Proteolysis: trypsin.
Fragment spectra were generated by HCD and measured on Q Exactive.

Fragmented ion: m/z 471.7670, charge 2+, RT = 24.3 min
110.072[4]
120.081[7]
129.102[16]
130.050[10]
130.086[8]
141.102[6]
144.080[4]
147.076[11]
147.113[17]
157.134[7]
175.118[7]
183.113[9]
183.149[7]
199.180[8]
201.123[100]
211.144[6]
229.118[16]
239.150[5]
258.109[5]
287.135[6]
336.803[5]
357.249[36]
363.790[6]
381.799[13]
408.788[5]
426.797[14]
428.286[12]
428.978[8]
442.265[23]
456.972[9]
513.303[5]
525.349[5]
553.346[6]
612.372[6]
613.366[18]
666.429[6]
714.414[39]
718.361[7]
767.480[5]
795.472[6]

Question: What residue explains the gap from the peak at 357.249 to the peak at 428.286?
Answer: A residue mass of 71.037, that of alanine (A), matches the observed gap of 71.037.

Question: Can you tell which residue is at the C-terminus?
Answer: K, lysine.

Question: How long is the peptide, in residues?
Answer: A total of 9 residues.

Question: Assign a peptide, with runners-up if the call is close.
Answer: DLTGQAPLK 0.99

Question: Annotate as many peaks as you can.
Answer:
- 129.102: y1-H2O
- 130.086: y1-NH3
- 147.113: y1
- 183.149: int. PL-CO
- 201.123: a2
- 211.144: int. PL
- 229.118: b2
- 287.135: int. TGQ
- 357.249: y3
- 428.286: y4
- 613.366: y6
- 714.414: y7

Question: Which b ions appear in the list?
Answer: b2.